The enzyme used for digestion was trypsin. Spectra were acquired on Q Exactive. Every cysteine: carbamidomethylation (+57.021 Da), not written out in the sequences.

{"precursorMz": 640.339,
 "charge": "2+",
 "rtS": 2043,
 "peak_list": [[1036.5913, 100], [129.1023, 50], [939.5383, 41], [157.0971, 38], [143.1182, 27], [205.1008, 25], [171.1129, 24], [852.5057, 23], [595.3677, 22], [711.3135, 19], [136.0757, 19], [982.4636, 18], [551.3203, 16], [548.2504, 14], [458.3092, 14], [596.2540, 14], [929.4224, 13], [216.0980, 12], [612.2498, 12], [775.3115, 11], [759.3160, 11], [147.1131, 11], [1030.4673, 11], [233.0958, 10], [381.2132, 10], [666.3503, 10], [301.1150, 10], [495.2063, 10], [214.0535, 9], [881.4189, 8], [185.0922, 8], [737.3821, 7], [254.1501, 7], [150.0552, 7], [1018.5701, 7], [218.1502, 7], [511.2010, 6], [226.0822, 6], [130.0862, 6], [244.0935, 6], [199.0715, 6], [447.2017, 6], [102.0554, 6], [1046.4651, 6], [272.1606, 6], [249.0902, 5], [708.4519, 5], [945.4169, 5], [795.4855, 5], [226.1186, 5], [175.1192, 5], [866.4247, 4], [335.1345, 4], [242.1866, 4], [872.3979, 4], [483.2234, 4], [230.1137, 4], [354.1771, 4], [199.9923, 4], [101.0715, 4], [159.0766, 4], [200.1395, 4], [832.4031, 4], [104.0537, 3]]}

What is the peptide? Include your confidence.
NEPSGSLHGILR
Confidence: almost certain

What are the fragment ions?
ion	m/z
y1	175.1192
y4	458.3092
y5	595.3677
y6	708.4519
y7	795.4855
y8	852.5057
y9	939.5383
y10	1036.5913
b2	244.0935
b2-H2O	226.0822
a2	216.0980
immonium E	102.0554
Looks chimeric with: TM[+15.9949]TGLYTGCMK, charge 2, m/z 639.78; its peaks: y1 147.1131, b2 249.0902, y4 495.2063, y5 596.2540, y6 759.3160, y7 872.3979, y8 929.4224, y9 1030.4673